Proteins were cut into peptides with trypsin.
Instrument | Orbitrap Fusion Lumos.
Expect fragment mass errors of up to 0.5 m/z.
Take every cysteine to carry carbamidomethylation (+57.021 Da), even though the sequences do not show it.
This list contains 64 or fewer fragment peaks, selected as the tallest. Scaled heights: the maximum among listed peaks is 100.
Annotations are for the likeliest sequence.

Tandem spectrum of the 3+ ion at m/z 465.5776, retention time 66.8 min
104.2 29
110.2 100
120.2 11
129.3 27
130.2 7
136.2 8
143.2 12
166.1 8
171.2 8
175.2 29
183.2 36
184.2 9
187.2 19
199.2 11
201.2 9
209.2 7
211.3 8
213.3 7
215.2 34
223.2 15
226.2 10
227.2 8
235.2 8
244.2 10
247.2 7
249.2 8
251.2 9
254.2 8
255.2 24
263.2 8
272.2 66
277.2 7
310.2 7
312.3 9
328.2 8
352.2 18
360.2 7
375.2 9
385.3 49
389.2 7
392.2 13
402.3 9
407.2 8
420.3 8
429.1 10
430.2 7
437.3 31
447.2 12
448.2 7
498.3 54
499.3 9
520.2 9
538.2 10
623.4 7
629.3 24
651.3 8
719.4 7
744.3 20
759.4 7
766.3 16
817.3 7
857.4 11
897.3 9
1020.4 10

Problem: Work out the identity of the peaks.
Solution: 175.2 -> y1, 272.2 -> y2, 385.3 -> y3, 498.3 -> y4, 629.3 -> y5, 744.3 -> y6, 857.4 -> y7, 429.1 -> y7²⁺, 1020.4 -> y8, 247.2 -> b2, 375.2 -> b3, 538.2 -> b4, 651.3 -> b5, 766.3 -> b6, 897.3 -> b7, 420.3 -> y7-H2O²⁺, 520.2 -> b4-H2O, 499.3 -> y4 isotope

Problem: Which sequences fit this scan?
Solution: MDKYIDMLIPR
ID confidence: 99%

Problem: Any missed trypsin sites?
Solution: Missed cleavage count: 1; located after K3.

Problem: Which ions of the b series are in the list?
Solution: b2, b3, b4, b5, b6 and b7.

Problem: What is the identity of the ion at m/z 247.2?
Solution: The signal at m/z 247.2 is annotated b2: the first 2 residues (MD), charge 1+.